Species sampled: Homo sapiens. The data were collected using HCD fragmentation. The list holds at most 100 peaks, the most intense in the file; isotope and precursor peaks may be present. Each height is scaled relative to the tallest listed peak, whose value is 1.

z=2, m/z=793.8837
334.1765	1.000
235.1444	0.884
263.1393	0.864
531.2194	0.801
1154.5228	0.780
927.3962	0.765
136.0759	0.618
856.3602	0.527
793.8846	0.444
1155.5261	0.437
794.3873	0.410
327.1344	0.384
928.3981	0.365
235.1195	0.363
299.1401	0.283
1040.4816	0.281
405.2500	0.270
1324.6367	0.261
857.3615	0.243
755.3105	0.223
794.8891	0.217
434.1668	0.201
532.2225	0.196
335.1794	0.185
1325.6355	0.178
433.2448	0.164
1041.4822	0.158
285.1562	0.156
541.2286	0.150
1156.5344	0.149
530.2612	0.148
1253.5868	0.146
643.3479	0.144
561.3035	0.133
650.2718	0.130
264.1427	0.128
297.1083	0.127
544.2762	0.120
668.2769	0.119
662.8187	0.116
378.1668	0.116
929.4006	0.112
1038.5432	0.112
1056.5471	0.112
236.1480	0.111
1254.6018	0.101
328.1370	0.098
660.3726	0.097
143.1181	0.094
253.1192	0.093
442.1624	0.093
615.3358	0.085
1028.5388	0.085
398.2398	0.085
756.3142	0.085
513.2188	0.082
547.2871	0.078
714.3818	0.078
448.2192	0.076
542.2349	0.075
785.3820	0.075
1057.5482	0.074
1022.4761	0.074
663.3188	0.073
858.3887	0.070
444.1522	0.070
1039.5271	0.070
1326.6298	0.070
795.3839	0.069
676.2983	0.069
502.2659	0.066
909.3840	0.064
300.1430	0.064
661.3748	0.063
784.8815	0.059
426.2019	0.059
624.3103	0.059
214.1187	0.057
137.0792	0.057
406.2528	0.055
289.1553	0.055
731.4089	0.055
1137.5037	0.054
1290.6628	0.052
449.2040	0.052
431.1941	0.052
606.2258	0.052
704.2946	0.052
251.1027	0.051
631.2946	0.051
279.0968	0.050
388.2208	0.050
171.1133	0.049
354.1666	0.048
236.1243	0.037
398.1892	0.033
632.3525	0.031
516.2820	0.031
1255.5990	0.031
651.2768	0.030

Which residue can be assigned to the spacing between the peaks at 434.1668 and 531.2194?
With a residue mass of 97.0528, proline (P) matches the gap of 97.0526.

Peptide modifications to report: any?
No, none.

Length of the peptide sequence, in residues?
Residues: 14.

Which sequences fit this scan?
1. YVAVNLATSHPHYD, 0.99

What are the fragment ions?
136.0759 imm Y
137.0792 imm Y 13C
143.1181 internal-VA-CO
171.1133 internal-VA
214.1187 internal-VN
235.1195 internal-HP
235.1444 a2+
236.1243 internal-HP 13C
236.1480 a2+ 13C
263.1393 b2+
264.1427 b2+ 13C
279.0968 y2-H2O+
285.1562 internal-AVN
297.1083 y2+
334.1765 b3+
335.1794 b3+ 13C
398.2398 internal-AVNL
405.2500 a4+
406.2528 a4+ 13C
433.2448 b4+
434.1668 y3+
530.2612 b5-NH3+
531.2194 y4+
532.2225 y4+ 13C
547.2871 b5+
643.3479 b6-NH3+
650.2718 y5-H2O+
651.2768 y5-H2O+ 13C
660.3726 b6+
661.3748 b6+ 13C
662.8187 y12++
663.3188 y12++ 13C
668.2769 y5+
714.3818 b7-NH3+
731.4089 b7+
755.3105 y6+
756.3142 y6+ 13C
784.8815 p-H2O++
785.3820 p-H2O++ 13C
793.8846 p++
794.3873 p++ 13C
794.8891 p++ 13C2
795.3839 p++ 13C3
856.3602 y7+
857.3615 y7+ 13C
909.3840 y8-H2O+
927.3962 y8+
928.3981 y8+ 13C
929.4006 y8+ 13C2
1022.4761 y9-H2O+
1038.5432 b10-H2O+
1039.5271 b10-NH3+
1040.4816 y9+
1041.4822 y9+ 13C
1056.5471 b10+
1057.5482 b10+ 13C
1137.5037 y10-NH3+
1154.5228 y10+
1155.5261 y10+ 13C
1156.5344 y10+ 13C2
1253.5868 y11+
1290.6628 b12+
1324.6367 y12+
1325.6355 y12+ 13C
1326.6298 y12+ 13C2

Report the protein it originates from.
Beta,beta-carotene 15,15'-dioxygenase (BCO1, Q9HAY6), residues 163 to 176.

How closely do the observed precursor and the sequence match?
Compared with the calculated m/z (793.8835), the error amounts to +0.2 ppm.